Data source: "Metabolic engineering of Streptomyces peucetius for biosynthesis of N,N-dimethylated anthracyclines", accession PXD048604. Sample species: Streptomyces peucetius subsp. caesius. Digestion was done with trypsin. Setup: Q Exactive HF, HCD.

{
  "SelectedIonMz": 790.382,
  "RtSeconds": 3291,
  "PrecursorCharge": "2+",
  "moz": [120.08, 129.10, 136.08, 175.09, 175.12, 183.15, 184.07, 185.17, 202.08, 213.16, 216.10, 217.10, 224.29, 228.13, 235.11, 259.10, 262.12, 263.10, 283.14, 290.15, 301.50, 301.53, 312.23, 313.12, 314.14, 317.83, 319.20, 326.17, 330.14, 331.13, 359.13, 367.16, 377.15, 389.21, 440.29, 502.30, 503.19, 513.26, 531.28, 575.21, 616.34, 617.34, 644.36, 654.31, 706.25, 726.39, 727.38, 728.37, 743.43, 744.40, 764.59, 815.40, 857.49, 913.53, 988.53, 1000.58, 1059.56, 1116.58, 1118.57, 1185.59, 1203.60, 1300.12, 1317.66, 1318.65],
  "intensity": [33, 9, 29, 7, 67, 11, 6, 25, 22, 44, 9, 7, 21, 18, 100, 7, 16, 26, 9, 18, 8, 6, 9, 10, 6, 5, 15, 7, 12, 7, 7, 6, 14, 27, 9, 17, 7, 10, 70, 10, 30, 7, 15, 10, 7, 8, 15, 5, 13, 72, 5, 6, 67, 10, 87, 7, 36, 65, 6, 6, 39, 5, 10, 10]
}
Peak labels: 120.08 = F immonium, 175.12 = y1, 184.07 = int. NS-H2O, 202.08 = int. NS, 216.10 = int. SGA, 228.13 = int. NI, 235.11 = a2, 259.10 = int. NSG, 262.12 = int. FN, 263.10 = b2, 290.15 = y2, 330.14 = int. NSGA, 359.13 = b3-H2O, 377.15 = b3, 389.21 = y3, 502.30 = y4, 503.19 = b5-H2O, 575.21 = b6-NH3, 616.34 = y5, 706.25 = b7-NH3, 726.39 = y6-H2O, 727.38 = y6-NH3, 744.40 = y6, 857.49 = y7, 988.53 = y8, 1059.56 = y9, 1116.58 = y10, 1203.60 = y11, 1317.66 = y12
Proposed peptides:
#1 DFNSGAMIQNIVDR (99%)
Calculated mass: 1578.7460 Da | Intensity explained: 66% | Backbone bonds with an ion: 12 of 13 | Organism: Streptomyces peucetius | Neutral mass: 1578.749 Da | Stretches of unproven order: D1-F2
Probably co-isolated: IVVQPLDAEQTTASGLVIPDTAK [z=3] - 213.16 = b2, 312.23 = b3, 319.20 = y3, 440.29 = b4, 531.28 = y5, 644.36 = y6, 743.43 = y7